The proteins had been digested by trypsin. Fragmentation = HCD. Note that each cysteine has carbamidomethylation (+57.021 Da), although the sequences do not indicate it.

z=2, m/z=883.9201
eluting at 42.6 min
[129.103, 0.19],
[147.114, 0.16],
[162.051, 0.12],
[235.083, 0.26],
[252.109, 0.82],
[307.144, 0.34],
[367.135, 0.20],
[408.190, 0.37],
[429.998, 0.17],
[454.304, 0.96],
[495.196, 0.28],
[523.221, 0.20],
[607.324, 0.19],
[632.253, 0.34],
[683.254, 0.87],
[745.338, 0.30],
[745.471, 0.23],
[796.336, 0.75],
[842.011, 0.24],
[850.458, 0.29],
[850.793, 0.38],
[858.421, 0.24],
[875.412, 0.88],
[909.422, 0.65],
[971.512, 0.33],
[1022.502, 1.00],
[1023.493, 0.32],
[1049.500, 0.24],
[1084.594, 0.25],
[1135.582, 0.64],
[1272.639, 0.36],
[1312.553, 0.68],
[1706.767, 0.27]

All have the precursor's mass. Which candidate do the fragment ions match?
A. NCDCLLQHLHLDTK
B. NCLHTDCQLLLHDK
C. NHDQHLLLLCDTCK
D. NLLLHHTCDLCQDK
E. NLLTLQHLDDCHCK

Candidate C, NHDQHLLLLCDTCK.

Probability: 0.99
Peak annotations: y8 = 1022.502, parent-NH3^2+ = 875.412, y5 = 683.254, b2 = 252.109, y6 = 796.336, y7 = 909.422, y9 = 1135.582, y3 = 408.190, y10 = 1272.639, b5 = 632.253, y2 = 307.144, b8 = 971.512, b6 = 745.338, b4 = 495.196, b2-NH3 = 235.083, b9 = 1084.594, b7 = 858.421, y4 = 523.221, b3 = 367.135, y1-H2O = 129.103, y1 = 147.114